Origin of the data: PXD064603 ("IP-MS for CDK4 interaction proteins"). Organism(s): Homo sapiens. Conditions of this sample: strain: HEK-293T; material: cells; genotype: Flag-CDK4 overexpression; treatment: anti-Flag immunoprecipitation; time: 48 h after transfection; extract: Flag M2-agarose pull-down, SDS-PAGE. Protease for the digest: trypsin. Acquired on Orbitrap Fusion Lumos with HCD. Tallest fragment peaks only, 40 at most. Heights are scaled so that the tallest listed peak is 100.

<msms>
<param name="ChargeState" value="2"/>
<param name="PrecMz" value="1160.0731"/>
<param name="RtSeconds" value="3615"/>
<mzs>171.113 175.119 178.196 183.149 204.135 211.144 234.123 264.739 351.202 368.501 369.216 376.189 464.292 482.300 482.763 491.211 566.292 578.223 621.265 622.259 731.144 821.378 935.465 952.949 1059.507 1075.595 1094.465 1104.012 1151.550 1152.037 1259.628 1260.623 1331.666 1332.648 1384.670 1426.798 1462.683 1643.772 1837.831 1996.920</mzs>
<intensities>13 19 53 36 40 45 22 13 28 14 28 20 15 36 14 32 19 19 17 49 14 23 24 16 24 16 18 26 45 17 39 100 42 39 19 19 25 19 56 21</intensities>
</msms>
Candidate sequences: {"LPIGTPDYMAPEVLTVMN(deam)GDGK": "90%"}
Modifications: deamidation on N18
Chemical formula: C102H163N23O34S2
Calculated mass: 2318.1174 Da
Error: +6.1 ppm
Source protein: Citron Rho-interacting kinase (CIT, O14578)
Location: 256-277
Observed mass: 2318.132 Da
Residues whose order the peaks leave open: L1-P2, I3-T5, P6-Y8, P11-V13, L14-V16, G19-D20, G21-K22
Ion assignments:
internal IG 171.113
a2 183.149
y2 204.135
b2 211.144
internal PIGT 369.216
y4 376.189
b5-18 464.292
b5 482.300
y5 491.211
y6 622.259
y9 935.465
b10 1059.507
precursor-17^2+ 1151.550
y12 1260.623
y13 1331.666
b13 1384.670
y14 1462.683
y17 1837.831